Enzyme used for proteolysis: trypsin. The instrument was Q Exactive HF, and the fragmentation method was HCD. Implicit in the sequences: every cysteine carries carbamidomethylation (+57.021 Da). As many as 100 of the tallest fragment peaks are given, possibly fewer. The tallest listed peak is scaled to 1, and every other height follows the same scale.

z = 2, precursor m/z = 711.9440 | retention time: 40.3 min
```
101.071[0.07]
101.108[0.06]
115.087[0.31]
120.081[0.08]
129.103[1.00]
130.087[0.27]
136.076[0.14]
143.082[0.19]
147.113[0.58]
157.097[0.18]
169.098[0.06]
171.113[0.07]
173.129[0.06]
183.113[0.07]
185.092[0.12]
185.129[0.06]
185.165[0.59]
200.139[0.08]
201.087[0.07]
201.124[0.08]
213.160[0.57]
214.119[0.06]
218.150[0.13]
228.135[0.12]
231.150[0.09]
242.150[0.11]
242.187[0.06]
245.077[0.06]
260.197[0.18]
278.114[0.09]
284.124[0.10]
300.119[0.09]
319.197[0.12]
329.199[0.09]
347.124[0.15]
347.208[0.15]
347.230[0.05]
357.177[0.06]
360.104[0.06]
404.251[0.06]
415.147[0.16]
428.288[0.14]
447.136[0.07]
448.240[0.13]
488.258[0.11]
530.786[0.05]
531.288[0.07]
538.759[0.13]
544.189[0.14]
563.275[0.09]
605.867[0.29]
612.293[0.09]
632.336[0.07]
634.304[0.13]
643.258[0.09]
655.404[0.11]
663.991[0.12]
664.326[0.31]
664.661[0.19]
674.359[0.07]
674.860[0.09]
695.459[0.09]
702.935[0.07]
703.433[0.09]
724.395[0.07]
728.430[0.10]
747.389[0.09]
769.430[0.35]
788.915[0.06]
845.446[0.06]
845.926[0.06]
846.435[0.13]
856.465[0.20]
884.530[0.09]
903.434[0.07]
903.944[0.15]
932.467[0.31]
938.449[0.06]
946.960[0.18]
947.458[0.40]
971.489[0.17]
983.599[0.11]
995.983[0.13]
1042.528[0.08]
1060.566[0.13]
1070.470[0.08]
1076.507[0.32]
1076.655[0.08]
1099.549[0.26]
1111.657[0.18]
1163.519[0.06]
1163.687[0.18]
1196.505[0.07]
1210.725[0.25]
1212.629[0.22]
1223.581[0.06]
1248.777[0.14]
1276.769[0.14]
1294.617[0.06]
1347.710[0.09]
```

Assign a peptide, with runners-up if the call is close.
- LVVQVRPNLGSLK, probability 99%

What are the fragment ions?
101.071 (imm(Q)), 101.108 (imm(K)), 129.103 (y1-H2O+), 130.087 (y1-NH3+), 147.113 (y1+), 185.165 (a2+), 213.160 (b2+), 242.187 (y2-H2O+), 260.197 (y2+), 347.230 (y3+), 404.251 (y4+), 605.867 (y11++), 655.404 (y12++), 695.459 (b6+), 702.935 (p-H2O++), 703.433 (p-NH3++), 728.430 (y7+), 884.530 (y8+), 983.599 (y9+), 1076.655 (b10+), 1111.657 (y10+), 1163.687 (b11+), 1210.725 (y11+), 1248.777 (a12+), 1276.769 (b12+)

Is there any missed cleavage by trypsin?
None present.

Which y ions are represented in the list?
y1, y2, y3, y4, y7, y8, y9, y10, y11 and y12.

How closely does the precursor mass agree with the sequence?
The computed m/z is 711.9432; the error is therefore +1.1 ppm.